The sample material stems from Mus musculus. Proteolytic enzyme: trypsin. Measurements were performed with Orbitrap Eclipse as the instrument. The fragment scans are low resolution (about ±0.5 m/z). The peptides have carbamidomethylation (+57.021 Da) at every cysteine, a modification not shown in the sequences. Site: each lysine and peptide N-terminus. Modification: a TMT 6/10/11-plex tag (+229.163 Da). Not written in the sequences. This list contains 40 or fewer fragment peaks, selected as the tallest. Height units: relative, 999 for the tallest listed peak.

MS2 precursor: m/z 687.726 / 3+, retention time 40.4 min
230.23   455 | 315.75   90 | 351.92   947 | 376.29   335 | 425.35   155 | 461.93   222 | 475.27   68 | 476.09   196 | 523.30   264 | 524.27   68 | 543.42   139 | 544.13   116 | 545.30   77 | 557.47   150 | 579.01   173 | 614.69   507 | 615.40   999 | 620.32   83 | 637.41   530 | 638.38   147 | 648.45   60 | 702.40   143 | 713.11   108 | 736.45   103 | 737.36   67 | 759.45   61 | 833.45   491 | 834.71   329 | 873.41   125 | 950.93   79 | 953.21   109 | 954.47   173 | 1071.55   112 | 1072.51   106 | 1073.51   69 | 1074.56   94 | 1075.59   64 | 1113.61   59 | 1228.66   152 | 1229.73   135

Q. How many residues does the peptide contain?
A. Length: 11 residues.

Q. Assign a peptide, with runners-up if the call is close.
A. KDFTYDPVNFK, secure

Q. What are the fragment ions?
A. 351.92 (b(2)++), 376.29 (y(1)+), 425.35 (b(3)++), 475.27 (y(6)++), 476.09 (b(4)++), 523.30 (y(2)+), 524.27 (y(2)+ isotope), 557.47 (b(5)++), 614.69 (b(6)++), 620.32 (y(3)-NH3+), 637.41 (y(3)+), 638.38 (y(3)+ isotope), 702.40 (b(2)+), 713.11 (b(8)++), 736.45 (y(4)+), 833.45 (y(5)+), 834.71 (b(10)-H2O++), 1113.61 (b(5)+), 1228.66 (b(6)+), 1229.73 (b(6)+ isotope)

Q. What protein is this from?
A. Sucrase-isomaltase, intestinal (Mgam, A0A571BF69), residues 395 to 405.

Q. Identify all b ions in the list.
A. b2, b3, b4, b5, b6 and b8.

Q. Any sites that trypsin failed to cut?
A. 1, after K1.

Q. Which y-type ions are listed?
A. y1, y2, y3, y4, y5 and y6.